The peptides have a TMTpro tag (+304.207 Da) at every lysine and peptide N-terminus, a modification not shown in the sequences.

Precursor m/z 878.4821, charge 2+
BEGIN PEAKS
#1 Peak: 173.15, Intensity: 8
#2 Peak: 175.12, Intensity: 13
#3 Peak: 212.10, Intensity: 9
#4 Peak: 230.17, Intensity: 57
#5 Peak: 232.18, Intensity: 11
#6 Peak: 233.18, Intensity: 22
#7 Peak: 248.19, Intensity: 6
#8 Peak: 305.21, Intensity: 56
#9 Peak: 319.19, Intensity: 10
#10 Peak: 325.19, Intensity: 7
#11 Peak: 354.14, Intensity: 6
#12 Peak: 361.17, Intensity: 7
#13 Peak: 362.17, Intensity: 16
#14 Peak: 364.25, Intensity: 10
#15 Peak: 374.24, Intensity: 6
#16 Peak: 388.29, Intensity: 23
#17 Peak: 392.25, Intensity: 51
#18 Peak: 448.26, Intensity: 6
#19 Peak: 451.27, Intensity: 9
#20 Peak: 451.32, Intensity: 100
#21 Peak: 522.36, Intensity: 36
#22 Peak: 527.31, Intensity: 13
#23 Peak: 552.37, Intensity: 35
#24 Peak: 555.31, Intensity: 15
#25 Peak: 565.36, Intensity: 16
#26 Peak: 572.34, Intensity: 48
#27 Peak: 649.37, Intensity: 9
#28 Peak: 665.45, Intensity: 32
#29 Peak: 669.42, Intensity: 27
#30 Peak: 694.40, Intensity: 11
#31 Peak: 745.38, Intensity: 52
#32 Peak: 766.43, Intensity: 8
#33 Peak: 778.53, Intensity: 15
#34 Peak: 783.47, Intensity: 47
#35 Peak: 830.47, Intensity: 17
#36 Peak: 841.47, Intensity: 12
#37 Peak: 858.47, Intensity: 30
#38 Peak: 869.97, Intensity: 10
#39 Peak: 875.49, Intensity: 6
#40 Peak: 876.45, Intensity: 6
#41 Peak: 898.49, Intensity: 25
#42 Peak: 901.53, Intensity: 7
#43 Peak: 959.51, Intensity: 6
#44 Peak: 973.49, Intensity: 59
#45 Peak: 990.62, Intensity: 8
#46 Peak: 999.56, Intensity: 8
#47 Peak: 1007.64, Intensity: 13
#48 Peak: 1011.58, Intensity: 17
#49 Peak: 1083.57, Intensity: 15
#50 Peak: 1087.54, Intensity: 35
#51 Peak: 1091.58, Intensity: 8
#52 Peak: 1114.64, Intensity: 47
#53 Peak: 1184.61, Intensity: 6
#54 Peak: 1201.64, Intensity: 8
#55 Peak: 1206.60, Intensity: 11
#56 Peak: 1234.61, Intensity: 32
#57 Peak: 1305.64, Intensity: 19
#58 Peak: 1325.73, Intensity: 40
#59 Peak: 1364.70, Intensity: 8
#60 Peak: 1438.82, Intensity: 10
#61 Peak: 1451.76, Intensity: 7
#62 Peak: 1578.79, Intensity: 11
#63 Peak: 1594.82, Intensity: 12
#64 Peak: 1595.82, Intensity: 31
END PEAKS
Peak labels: 305.21: tag ion; 354.14: YW(kyn) internal; 364.25: a1; 392.25: b1; 451.32: y1; 522.36: y2; 527.31: a2; 555.31: b2; 669.42: y3; 745.38: b3; 783.47: y4; 830.47: a4; 858.47: b4; 869.97: prec-NH3^2; 898.49: y5; 973.49: b5; 1011.58: y6; 1087.54: b6; 1184.61: y7-NH3; 1201.64: y7; 1206.60: a7; 1234.61: b7; 1305.64: b8; 1364.70: y8
Sequence: SYW(kyn)LDNFAK
Reliability: 0.90
Other contenders: -
Mods: oxidation to kynurenine on W3
Calculated monoisotopic mass: 1754.9489 Da
Bond coverage: 8 of 8
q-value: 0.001
Protein match: Mitochondrial adenyl nucleotide antiporter SLC25A24 (Slc25a24, Q8BMD8)
Residues: 368-376
Observed mass: 1754.950 Da

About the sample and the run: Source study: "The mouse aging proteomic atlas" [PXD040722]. The sample under study is from Mus musculus. Proteomic atlas of aging across eight mouse tissues (aorta, brain, heart, kidney, liver, lung, gastrocnemius muscle, abdominal skin) from male mice aged 6, 15, 24 and 30 months, with 4 biological replicates per age. Whole-tissue lysates and, for five tissues, a low-soluble protein-enriched fraction were analysed with TMT16plex labelling, so each multiplexed run combines all ages. Sample details: strain: C57BL/6J; genotype: wild type; mixed in run: ages 6, 15, 24 and 30 months. Proteins were proteolysed with trypsin. For these measurements the instrument was Orbitrap Fusion Lumos.